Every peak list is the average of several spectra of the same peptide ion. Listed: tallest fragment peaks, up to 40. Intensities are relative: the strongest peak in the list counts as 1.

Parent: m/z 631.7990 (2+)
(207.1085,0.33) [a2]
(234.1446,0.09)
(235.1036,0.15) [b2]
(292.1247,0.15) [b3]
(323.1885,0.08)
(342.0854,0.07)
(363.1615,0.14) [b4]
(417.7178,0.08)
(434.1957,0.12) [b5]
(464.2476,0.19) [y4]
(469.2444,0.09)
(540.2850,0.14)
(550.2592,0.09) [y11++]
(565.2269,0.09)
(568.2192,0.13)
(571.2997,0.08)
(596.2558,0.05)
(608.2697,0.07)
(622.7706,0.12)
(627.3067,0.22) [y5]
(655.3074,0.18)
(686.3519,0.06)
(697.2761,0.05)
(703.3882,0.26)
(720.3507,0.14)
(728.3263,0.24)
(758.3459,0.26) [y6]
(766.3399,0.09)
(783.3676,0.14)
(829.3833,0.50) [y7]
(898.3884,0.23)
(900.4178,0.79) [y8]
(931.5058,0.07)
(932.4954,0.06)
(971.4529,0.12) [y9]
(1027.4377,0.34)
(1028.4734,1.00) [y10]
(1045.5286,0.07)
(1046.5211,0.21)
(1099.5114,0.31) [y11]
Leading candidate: YAGAAAMYMVSK
Confidence in the match: very high, 99%
Elemental formula: C56H87N13O16S2; Share of listed intensity explained: 58%; Bond coverage: 8 of 11

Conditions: The origin of the sample is Zea mays. Fragmented by CID.